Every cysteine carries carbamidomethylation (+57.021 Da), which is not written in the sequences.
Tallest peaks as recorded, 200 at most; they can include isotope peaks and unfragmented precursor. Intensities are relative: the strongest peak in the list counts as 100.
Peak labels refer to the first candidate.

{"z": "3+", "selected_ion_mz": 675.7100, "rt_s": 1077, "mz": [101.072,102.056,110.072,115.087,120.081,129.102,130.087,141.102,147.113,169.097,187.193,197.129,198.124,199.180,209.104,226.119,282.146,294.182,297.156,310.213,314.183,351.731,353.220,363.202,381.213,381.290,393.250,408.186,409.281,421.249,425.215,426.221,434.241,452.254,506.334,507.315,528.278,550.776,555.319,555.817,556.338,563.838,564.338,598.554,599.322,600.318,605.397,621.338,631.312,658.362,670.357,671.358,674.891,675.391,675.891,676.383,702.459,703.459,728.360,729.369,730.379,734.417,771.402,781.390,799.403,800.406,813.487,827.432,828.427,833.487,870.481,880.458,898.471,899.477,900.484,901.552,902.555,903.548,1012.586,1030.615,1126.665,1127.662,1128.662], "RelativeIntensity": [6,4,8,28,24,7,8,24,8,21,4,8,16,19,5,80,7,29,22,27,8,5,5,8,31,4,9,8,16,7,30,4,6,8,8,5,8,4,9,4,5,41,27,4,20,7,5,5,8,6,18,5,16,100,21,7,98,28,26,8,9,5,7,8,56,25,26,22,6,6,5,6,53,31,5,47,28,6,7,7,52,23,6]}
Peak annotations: {"101.072": "immonium Q", "102.056": "immonium E", "120.081": "immonium F", "129.102": "y1-H2O", "130.087": "y1-NH3", "141.102": "a2", "147.113": "y1", "169.097": "b2", "197.129": "y3²⁺", "198.124": "internal PQ-CO", "226.119": "internal PQ", "282.146": "internal PPS", "294.182": "y2", "297.156": "internal PQA", "310.213": "internal PVL", "351.731": "y6²⁺", "381.213": "internal PPSV", "393.250": "y3", "409.281": "internal PVLV", "425.215": "internal PQAQ", "426.221": "internal PQAQ M+1", "434.241": "b5-H2O", "452.254": "b5", "506.334": "y4", "555.319": "y10-NH3²⁺", "555.817": "y10-NH3²⁺ M+1", "563.838": "y10²⁺", "564.338": "y10²⁺ M+1", "599.322": "b6", "605.397": "y5", "621.338": "internal PQAQPV", "631.312": "internal PSVFAE", "670.357": "b7", "671.358": "b7 M+1", "702.459": "y6", "703.459": "y6 M+1", "771.402": "a8", "781.390": "b8-H2O", "799.403": "b8", "800.406": "b8 M+1", "813.487": "y7-NH3", "880.458": "b9-H2O", "898.471": "b9", "899.477": "b9 M+1", "900.484": "b9 M+2", "901.552": "y8", "902.555": "y8 M+1", "1012.586": "y9-NH3", "1126.665": "y10", "1127.662": "y10 M+1", "1128.662": "y10 M+2"}
Possible peptides: {"APPSVFAEVPQAQPVLVFK selected as M+1": "90%"}
Mods: none; Molecular formula: C97H150N22O25; Theoretical neutral mass: 2023.1142 Da; Share of listed intensity explained: 73%; Protein match: Aspartate aminotransferase, cytoplasmic (GOT1, P17174); Location: 2-20; Protein's organism: Homo sapiens; Residues whose order the peaks leave open: A1-P2, P3-V5, P10-Q11, A12-Q13

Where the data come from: Sample: Homo sapiens. Cleavage enzyme: trypsin. The fragments were produced by HCD.